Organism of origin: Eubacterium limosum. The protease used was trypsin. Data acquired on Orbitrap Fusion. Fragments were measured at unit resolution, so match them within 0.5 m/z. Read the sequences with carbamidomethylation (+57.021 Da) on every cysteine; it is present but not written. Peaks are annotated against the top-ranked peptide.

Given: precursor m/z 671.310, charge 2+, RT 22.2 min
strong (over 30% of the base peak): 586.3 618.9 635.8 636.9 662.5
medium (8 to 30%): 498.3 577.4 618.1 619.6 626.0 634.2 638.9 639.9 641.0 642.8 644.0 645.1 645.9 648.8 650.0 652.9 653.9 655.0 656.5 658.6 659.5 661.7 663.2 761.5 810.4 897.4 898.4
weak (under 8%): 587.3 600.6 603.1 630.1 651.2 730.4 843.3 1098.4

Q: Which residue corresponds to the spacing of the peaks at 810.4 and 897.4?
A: The step is 87.0; serine (S) has residue mass 87.0 and matches it.

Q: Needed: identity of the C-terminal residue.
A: Lysine (K)

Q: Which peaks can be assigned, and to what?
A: y12++ at 635.8 | y11++ at 586.3 | precursor-H2O++ at 662.5 | y7 at 663.2 | y9 at 897.4 | y8 at 810.4 | y9 isotope at 898.4 | b11 at 1098.4

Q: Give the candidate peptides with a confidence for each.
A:
1. AVNCSFTSSGSPK (99%)

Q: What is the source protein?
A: Major intracellular serine protease (isp, A0A6N2YXN9), residues 335 to 347; it is shared, with other genes numbering 2.

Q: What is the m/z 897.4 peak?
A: The peak at m/z 897.4 is assigned to y9, which represents the last 9 residues (SFTSSGSPK), charge 1+.